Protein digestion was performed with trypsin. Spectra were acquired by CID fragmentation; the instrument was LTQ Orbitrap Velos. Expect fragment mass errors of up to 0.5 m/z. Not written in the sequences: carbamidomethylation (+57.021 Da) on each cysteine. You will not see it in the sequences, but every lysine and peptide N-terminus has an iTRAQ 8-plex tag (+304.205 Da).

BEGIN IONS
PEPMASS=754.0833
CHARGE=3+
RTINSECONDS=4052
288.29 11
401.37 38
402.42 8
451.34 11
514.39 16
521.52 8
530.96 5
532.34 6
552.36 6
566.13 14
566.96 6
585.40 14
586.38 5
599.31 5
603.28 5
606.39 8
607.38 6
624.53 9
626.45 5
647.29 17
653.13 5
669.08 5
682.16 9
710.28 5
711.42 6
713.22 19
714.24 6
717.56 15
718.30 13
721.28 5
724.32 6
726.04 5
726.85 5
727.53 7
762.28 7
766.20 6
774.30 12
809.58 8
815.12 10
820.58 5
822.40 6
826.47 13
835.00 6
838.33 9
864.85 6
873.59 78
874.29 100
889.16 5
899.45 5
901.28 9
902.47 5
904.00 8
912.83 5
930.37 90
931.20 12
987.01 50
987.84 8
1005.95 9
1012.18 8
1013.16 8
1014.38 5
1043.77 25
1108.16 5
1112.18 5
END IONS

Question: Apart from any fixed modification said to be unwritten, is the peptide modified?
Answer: No, there is none to report.

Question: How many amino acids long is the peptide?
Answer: Number of residues: 18.

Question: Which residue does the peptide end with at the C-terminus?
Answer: Arginine, R.

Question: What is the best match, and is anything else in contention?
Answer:
* NLDPCSSAVDALQALLLR - 0.90

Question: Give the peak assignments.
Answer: {"y2": 288.29, "y3": 401.37, "y3 13C": 402.42, "y4": 514.39, "b2": 532.34, "y5": 585.40, "y5 13C": 586.38, "b3": 647.29, "b10 2+": 682.16, "y6": 713.22, "y6 13C": 714.24, "b11 2+": 718.30, "b12 2+": 774.30, "y7-NH3": 809.58, "y7": 826.47, "b13 2+": 838.33, "b14 2+": 874.29, "b15 2+": 930.37, "b16 2+": 987.01, "b17 2+": 1043.77}

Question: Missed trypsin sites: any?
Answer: Missed cleavages: none.